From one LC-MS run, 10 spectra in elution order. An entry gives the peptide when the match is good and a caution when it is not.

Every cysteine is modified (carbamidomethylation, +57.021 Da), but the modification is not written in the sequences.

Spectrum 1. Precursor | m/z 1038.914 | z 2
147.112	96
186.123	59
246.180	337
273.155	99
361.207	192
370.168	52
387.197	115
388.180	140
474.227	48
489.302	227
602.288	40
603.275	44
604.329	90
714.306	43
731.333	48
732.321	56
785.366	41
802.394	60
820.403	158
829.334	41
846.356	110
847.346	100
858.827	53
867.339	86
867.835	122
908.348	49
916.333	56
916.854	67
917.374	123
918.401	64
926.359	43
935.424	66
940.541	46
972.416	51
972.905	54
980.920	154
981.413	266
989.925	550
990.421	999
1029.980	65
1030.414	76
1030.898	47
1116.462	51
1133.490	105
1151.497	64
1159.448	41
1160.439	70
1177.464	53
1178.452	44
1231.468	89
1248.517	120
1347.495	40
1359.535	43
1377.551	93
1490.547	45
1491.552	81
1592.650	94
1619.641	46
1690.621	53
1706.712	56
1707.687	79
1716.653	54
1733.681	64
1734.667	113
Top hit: SGKNSQEDS[Phospho]EDSEDKDVK
Certainty: very strong
Next best: none found
Bond coverage: 13 of 17 | Stretches of unproven order: S1-K3, S9-E10, S12-E13
Fragment assignments: 147.112: y1, 186.123: internal GK, 246.180: y2, 273.155: b3, 361.207: y3, 370.168: b4-NH3, 387.197: b4, 474.227: b5, 489.302: y4, 602.288: b6, 604.329: y5, 714.306: b7-NH3, 731.333: b7, 802.394: y7-H2O, 820.403: y7, 829.334: b8-NH3, 846.356: b8, 867.339: b16-H3PO4++, 867.835: b16-H3PO4++ isotope, 916.333: b16++, 918.401: y8-NH3, 935.424: y8, 989.925: parent-H3PO4++, 990.421: parent-H3PO4++ isotope, 1133.490: y10-H3PO4, 1159.448: b11-H3PO4, 1231.468: y10, 1248.517: y11-H3PO4, 1377.551: y12-H3PO4, 1490.547: b14-H3PO4, 1491.552: b14-H3PO4 isotope, 1592.650: y14-H3PO4, 1690.621: y14, 1733.681: b16-H3PO4

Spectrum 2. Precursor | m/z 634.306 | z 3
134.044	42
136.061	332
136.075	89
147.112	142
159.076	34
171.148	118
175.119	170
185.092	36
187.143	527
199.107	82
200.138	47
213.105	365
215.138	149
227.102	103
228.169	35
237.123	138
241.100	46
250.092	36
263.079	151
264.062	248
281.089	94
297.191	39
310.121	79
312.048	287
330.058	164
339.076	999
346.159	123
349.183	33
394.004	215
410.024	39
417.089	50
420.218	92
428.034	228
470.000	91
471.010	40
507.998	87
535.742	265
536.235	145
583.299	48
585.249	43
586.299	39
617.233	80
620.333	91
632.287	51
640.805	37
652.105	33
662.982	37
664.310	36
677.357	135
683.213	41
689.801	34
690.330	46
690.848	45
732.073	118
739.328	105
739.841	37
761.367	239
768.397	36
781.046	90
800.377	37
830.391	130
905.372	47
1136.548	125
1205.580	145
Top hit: TLSPAKS[Phospho]PSSSTGSIASSR
Certainty: weak
Next best: TLS[Phospho]PAKSPSSSTGSIASSR (very weak); TLSPAKSPSS[Phospho]STGSIASSR (very weak); TLSPAKSPSSS[Phospho]TGSIASSR (very weak)
Same sequence; the site is what is uncertain.
Fragment assignments (best match): 175.119: y1, 187.143: a2, 215.138: b2, 297.191: internal PAK, 349.183: y3, 420.218: y4, 620.333: y6, 632.287: b13-H2O++, 677.357: y7, 761.367: y8-NH3, 800.377: y16++, 1136.548: y12, 1205.580: y13-H3PO4

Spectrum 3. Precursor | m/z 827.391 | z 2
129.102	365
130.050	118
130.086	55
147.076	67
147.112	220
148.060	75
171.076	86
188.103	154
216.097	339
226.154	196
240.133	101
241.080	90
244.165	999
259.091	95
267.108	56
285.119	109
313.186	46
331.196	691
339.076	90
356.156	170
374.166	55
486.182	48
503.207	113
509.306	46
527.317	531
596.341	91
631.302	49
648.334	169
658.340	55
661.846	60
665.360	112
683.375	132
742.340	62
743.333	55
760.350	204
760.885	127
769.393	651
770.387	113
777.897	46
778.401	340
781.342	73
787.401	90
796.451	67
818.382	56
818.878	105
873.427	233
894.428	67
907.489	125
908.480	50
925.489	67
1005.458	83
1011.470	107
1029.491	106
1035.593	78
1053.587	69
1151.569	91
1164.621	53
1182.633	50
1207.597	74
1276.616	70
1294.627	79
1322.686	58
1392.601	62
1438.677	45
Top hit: NTSAEKELSS[Phospho]PVSPK
Certainty: strong
Next best: none found
Bond coverage: 10 of 14 | Stretches of unproven order: N1-T2, S3-A4, S9-S10, P11-V12
Fragment assignments: 129.102: y1-H2O, 130.086: y1-NH3, 147.112: y1, 188.103: a2, 216.097: b2, 226.154: y2-H2O, 244.165: y2, 285.119: b3-H2O, 313.186: y3-H2O, 331.196: y3, 356.156: b4-H2O, 374.166: b4, 486.182: b5-NH3, 503.207: b5, 509.306: y5-H2O, 527.317: y5, 596.341: y6-H3PO4, 631.302: b6, 683.375: y7-H3PO4, 742.340: b7-H2O, 760.350: b7, 778.401: parent-H3PO4++, 781.342: y7, 796.451: y8-H3PO4, 818.382: parent-H2O++, 818.878: parent-NH3++, 873.427: b8, 894.428: y8, 925.489: y9-H3PO4, 1005.458: y9-H2O, 1053.587: y10-H3PO4, 1151.569: y10, 1182.633: y11-H3PO4, 1392.601: b13-H2O, 1438.677: y13

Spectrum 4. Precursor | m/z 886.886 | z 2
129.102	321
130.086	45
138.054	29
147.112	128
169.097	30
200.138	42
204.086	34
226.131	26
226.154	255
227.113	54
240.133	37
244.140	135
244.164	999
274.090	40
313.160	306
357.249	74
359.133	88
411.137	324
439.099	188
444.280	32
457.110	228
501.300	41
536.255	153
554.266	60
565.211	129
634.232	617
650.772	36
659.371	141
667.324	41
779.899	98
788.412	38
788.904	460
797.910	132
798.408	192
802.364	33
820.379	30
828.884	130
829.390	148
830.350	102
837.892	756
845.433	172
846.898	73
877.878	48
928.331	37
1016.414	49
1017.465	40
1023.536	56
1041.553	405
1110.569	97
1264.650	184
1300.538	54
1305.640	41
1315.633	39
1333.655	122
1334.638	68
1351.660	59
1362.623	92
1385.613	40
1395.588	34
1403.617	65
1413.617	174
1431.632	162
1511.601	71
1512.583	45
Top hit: SRS[Phospho]PGS[Phospho]PVGEGTGSLPK
Certainty: strong
Next best: S[Phospho]RSPGS[Phospho]PVGEGTGSLPK (very weak)
Same sequence; the site is what is uncertain.
Bond coverage: 12 of 16 | Stretches of unproven order: S1-R2, P4-G5, P7-V8, G11-T12
Fragment assignments (best match): 129.102: y1-H2O, 130.086: y1-NH3, 147.112: y1, 226.131: b2-H2O, 226.154: y2-H2O, 227.113: b2-NH3, 244.140: b2, 244.164: y2, 313.160: b3-H3PO4, 357.249: y3, 411.137: b3, 444.280: y4, 501.300: y5, 565.211: b5, 634.232: b6-H3PO4, 659.371: y7, 788.412: y8, 830.350: b8-H3PO4, 837.892: parent-H3PO4++, 845.433: y9, 877.878: parent-H2O++, 928.331: b8, 1016.414: b10-H3PO4, 1023.536: y11-H2O, 1041.553: y11, 1110.569: y12-H3PO4, 1264.650: y14-H3PO4, 1362.623: y14, 1431.632: b15-H3PO4, 1512.583: b15-NH3

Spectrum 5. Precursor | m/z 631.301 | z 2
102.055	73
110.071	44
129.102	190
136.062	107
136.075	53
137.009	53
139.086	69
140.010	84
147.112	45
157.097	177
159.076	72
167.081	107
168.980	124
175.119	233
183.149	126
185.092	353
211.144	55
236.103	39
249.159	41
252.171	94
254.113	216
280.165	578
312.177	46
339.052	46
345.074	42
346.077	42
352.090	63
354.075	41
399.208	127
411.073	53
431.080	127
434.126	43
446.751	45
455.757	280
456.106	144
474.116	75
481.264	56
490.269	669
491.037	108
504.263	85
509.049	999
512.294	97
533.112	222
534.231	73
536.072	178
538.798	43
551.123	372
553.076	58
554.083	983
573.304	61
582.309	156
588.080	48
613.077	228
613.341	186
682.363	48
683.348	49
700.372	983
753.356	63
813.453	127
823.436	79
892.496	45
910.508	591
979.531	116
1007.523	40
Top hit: SPS[Phospho]PISTLSHR
Certainty: very strong
Next best: none found
Bond coverage: 9 of 10 | Stretches of unproven order: S1-P2
Fragment assignments: 110.071: imm(H), 157.097: a2, 167.081: b2-H2O, 175.119: y1, 183.149: internal PI-CO, 185.092: b2, 211.144: internal PI, 254.113: b3-H3PO4, 312.177: y2, 352.090: b3, 399.208: y3, 446.751: y8-H2O++, 455.757: y8++, 490.269: y9-H3PO4++, 512.294: y4, 538.798: y10-H3PO4++, 582.309: parent-H3PO4++, 613.341: y5, 682.363: y6-H2O, 683.348: y6-NH3, 700.372: y6, 813.453: y7, 892.496: y8-H2O, 910.508: y8, 979.531: y9-H3PO4

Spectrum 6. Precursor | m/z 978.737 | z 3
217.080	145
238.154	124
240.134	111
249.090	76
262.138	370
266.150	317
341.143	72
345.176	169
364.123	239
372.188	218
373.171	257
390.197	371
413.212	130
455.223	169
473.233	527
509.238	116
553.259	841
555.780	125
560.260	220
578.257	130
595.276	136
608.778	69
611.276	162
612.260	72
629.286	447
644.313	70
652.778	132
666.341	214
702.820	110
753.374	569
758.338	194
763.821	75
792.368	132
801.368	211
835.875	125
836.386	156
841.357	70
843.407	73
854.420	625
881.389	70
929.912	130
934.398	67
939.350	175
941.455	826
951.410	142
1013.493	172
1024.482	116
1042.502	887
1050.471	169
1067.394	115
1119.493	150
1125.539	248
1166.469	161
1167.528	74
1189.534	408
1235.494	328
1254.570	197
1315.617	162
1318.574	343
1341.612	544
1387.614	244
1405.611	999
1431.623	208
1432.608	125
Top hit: SEKQSS[Phospho]PDQVS[Phospho]PVSEM[Oxidation]TSTSLYQDK
Certainty: strong
Next best: none found
Bond coverage: 19 of 24 | Stretches of unproven order: S1-E2, S6-D8, P12-V13, D24-K25
Fragment assignments: 217.080: b2, 249.090: internal M[Oxidation]T, 262.138: y2, 341.143: internal PDQ, 345.176: b3, 364.123: internal VS[Phospho]P, 372.188: y3-H2O, 373.171: y3-NH3, 390.197: y3, 455.223: b4-H2O, 473.233: b4, 553.259: y4, 560.260: b5, 595.276: y10++, 629.286: b6-H3PO4, 666.341: y5, 753.374: y6, 792.368: y14-H2O++, 801.368: y14++, 835.875: y15-H3PO4++, 841.357: b8-H3PO4, 854.420: y7, 934.398: y16++, 939.350: b8, 941.455: y8, 1024.482: y9-H2O, 1042.502: y9, 1067.394: b9, 1125.539: y10-CH4SO, 1166.469: b10, 1189.534: y10, 1235.494: b11-H3PO4, 1318.574: y11, 1341.612: y12-CH4SO, 1387.614: y12-H2O, 1405.611: y12, 1431.623: b13-H3PO4

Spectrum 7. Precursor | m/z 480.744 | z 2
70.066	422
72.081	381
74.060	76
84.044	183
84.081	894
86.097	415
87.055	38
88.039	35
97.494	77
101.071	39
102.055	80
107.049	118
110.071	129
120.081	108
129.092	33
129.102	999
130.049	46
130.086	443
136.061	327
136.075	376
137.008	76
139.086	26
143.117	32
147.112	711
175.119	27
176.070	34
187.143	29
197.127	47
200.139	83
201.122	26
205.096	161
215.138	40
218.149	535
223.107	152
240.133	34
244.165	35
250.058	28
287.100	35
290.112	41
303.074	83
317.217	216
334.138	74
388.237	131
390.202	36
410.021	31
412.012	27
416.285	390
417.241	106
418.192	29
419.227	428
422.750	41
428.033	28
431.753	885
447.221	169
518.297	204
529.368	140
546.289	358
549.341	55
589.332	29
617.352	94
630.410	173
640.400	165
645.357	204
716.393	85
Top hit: S[Phospho]YTLVVAK
Certainty: very strong
Next best: none found
Bond coverage: 6 of 7 | Stretches of unproven order: S1-Y2
Fragment assignments: 72.081: imm(V), 74.060: imm(T), 84.081: imm(K-NH3), 86.097: imm(L/I), 129.102: y1-H2O, 130.086: y1-NH3, 136.075: imm(Y), 147.112: y1, 187.143: internal TL-CO, 197.127: internal TL-H2O, 200.139: y2-H2O, 201.122: y2-NH3, 215.138: internal TL, 218.149: y2, 303.074: a2, 317.217: y3, 334.138: b3-H3PO4, 388.237: y7-H2O++, 416.285: y4, 431.753: parent-H3PO4++, 447.221: b4-H3PO4, 529.368: y5, 546.289: b5-H3PO4, 630.410: y6, 645.357: b6-H3PO4, 716.393: b7-H3PO4

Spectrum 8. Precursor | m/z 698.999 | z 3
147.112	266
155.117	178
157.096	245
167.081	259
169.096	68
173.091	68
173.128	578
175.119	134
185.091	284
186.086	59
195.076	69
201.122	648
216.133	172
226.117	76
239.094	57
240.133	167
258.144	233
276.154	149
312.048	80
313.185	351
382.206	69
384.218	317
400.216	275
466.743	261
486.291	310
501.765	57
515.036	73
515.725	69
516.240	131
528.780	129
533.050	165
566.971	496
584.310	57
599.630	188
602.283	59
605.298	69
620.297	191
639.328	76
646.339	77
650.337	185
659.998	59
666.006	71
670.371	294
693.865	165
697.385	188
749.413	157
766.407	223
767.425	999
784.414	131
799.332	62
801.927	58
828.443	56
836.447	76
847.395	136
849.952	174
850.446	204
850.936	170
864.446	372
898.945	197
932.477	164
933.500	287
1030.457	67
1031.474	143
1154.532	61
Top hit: LSPSKSPSLS[Phospho]PS[Phospho]PPSPLEK
Certainty: strong
Next best: none found
Bond coverage: 9 of 18 | Stretches of unproven order: L1-S2, P3-P7, L9-S10, P11-S12, P14-S15, P16-L17
Fragment assignments: 147.112: y1, 157.096: internal SP-CO, 167.081: internal SP-H2O, 173.128: a2, 185.091: internal SP, 201.122: b2, 216.133: internal SK, 258.144: y2-H2O, 276.154: y2, 313.185: internal PSK, 384.218: y7++, 400.216: internal SPSK, 486.291: y4, 516.240: y9++, 670.371: y6, 697.385: b7, 749.413: y7-H2O, 766.407: b8-H2O, 767.425: y7, 784.414: b8, 836.447: y8-H3PO4, 898.945: y17-H3PO4++, 933.500: y9-H3PO4, 1031.474: y9

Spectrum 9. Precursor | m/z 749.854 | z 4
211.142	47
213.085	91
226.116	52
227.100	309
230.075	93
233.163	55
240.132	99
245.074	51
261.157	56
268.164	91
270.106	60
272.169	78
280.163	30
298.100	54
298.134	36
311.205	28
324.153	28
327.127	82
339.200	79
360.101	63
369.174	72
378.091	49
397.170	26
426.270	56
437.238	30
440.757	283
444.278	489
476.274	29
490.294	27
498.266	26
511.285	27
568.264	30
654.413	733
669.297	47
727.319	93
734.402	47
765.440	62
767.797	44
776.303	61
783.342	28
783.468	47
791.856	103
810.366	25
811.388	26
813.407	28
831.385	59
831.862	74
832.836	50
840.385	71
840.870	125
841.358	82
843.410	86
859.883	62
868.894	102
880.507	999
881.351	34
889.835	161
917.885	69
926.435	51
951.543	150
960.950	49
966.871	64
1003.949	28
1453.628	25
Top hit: AELKKGS[Phospho]SEES[Phospho]LDEDPGLAPEPLPTVK
Certainty: very weak
Next best: AELKKGSS[Phospho]EES[Phospho]LDEDPGLAPEPLPTVK (very weak); AELKKGS[Phospho]S[Phospho]EESLDEDPGLAPEPLPTVK (very weak)
Same sequence; the site is what is uncertain.
Fragment assignments (best match): 211.142: internal PL, 213.085: internal DP, 227.100: internal PE, 245.074: internal DE, 268.164: internal PGL, 270.106: internal DPG, 324.153: internal PEP, 339.200: internal PGLA, 360.101: internal DED, 426.270: y4-H2O, 437.238: internal PEPL, 440.757: y8++, 444.278: y4, 476.274: y9++, 654.413: y6, 765.440: y7-H2O, 767.797: b13++, 880.507: y8, 889.835: b15++, 917.885: b17-H3PO4++, 951.543: y9, 966.871: b17++

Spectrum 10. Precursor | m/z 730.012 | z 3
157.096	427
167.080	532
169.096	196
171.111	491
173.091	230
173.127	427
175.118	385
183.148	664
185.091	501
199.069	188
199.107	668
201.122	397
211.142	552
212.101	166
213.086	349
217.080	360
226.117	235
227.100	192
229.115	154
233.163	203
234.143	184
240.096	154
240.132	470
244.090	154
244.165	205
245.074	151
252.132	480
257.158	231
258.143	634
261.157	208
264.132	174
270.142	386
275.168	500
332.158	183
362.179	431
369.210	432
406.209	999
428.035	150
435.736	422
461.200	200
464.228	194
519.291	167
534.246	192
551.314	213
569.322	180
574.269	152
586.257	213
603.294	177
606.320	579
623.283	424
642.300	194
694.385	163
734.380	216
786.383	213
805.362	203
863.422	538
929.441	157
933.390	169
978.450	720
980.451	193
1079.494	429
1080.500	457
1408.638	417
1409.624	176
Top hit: LPTAVSLYS[Phospho]PTDEQSIMQK
Certainty: strong
Next best: none found
Bond coverage: 10 of 18 | Stretches of unproven order: L1-P2, T3-S6, L7-P10, Q18-K19
Fragment assignments: 183.148: a2, 211.142: b2, 252.132: internal PTA-H2O, 257.158: y2-H2O, 258.143: y2-NH3, 270.142: internal PTA, 275.168: y2, 369.210: internal PTAV, 406.209: y3, 519.291: y4, 551.314: b6-H2O, 569.322: b6, 606.320: y5, 623.283: y11-H3PO4++, 734.380: y6, 863.422: y7, 978.450: y8, 1079.494: y9, 1080.500: y9 isotope, 1408.638: y12-H3PO4

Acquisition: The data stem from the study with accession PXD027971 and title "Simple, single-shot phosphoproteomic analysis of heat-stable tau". The study's record names Macaca mulatta and Rattus norvegicus. Heat-stable (boiled, high salt, beta-mercaptoethanol) brain lysate; DTT or TCEP reduction, iodoacetamide alkylation, trypsin digestion, C18 desalting; total or TiO2-enriched phosphopeptides; nanoAcquity C18 140 min gradient, Q Exactive Plus, top-20 DDA HCD. Digestion of the proteins employed trypsin.